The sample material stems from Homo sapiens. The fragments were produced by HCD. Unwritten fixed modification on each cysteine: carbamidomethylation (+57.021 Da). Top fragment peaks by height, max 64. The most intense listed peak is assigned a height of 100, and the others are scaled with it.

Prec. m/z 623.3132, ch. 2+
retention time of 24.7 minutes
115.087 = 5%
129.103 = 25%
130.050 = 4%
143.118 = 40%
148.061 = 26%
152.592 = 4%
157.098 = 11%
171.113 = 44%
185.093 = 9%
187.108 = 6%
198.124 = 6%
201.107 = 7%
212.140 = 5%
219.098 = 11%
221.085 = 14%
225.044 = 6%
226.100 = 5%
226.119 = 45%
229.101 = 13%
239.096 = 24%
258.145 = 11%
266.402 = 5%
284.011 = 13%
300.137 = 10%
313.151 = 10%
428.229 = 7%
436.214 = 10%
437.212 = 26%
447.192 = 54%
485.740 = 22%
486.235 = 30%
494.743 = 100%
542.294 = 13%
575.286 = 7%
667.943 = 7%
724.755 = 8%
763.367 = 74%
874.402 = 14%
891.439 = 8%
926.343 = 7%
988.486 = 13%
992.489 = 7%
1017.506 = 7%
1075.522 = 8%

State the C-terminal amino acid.
Glutamate (E).

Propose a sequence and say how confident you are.
AVSPQSTKPMAE
Probability correct: 99%

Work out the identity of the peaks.
130.050: y1-H2O
143.118: a2
148.061: y1
157.098: int(SP-CO)
171.113: b2
185.093: int(SP)
187.108: int(VS)
198.124: int(PQ-CO)
201.107: int(PM-CO)
219.098: y2
226.119: int(PQ)
229.101: int(PM)
258.145: b3
300.137: int(PMA)
313.151: int(SPQ)
437.212: y8-H2O++
447.192: y4
485.740: y9-H2O++
486.235: y9-NH3++
494.743: y9++
542.294: int(PQSTK)
575.286: y5
763.367: y7
874.402: y8-NH3
891.439: y8
988.486: y9
1075.522: y10

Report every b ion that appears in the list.
b2 and b3.

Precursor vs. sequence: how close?
A theoretical m/z of 623.3108 puts the error at +3.8 ppm.

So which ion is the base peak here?
You are looking at y9++ at m/z 494.743, which corresponds to the last 9 residues (PQSTKPMAE), charge 2+.

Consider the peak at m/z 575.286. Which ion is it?
Ion: y5. m/z: 575.286. Corresponds to the last 5 residues (KPMAE), charge 1+.